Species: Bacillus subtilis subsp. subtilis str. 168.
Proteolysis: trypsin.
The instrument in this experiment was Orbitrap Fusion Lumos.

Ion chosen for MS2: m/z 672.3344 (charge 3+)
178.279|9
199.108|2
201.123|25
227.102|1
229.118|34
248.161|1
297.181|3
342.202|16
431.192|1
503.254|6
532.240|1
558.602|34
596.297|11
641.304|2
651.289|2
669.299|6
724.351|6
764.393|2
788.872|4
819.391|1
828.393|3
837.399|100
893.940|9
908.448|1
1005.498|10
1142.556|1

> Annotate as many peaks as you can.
{"y2": 248.161, "y7": 764.393, "y9": 908.448, "y10": 1005.498, "y10 2+": 503.254, "y11": 1142.556, "y14 2+": 724.351, "y15 2+": 788.872, "y16 2+": 837.399, "y16 3+": 558.602, "y17 2+": 893.940, "y17 3+": 596.297, "b2": 229.118, "b3": 342.202, "y16-H2O 2+": 828.393, "a2": 201.123, "internal-PE-CO": 199.108, "internal-PE": 227.102, "internal-PEGF": 431.192, "internal-PEGFT": 532.240, "internal-PEGFTH": 669.299}

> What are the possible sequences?
DLLPEGFTHPGSPNGTFTK, probability 0.99